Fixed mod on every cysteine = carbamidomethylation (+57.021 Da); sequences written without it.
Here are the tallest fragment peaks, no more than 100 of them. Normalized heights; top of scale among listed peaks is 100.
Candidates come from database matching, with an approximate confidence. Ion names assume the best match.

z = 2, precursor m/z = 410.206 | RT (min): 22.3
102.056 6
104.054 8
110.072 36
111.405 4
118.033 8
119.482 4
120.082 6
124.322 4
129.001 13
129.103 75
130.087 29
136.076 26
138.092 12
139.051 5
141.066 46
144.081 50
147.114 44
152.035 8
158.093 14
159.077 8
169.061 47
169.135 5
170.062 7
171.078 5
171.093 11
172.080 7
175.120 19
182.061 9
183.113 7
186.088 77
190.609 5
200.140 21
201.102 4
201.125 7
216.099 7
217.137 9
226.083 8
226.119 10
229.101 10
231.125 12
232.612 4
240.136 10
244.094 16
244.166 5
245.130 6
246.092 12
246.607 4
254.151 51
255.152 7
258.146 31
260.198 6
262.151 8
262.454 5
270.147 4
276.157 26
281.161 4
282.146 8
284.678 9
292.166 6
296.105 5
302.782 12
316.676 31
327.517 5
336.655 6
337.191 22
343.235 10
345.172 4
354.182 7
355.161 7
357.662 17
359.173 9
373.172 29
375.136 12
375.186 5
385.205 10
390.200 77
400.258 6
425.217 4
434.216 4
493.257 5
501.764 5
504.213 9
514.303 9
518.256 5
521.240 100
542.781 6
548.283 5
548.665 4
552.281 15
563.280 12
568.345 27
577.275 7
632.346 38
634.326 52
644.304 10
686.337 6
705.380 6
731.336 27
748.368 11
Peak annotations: 147.11 = y1 +K, 276.16 = y2 +E, 390.20 = y3 +N, 521.24 = y4 +M, 634.33 = y5 +I, 748.37 = y6 +N, 186.09 = b2 +AN, 129.10 = y1-H2O, 130.09 = y1-NH3, 258.15 = y2-H2O, 373.17 = y3-NH3, 504.21 = y4-NH3, 731.34 = y6-NH3, 169.06 = b2-NH3, 281.16 = b3-H2O, 282.15 = b3-NH3, 158.09 = a2, 375.14 = int(MNE), 102.06 = immonium E, 104.05 = immonium M
Peptide call: ANIMNEK (high, 99%)
Elemental formula: C33H58N10O12S
Matched intensity: 44%
Bond coverage: 6 of 6
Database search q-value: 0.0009
Observed mass: 818.397 Da
Residues the ladder does not order: none

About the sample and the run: The study covers Mus musculus and Rattus norvegicus. Proteolysis: trypsin. Method used for fragmentation: HCD.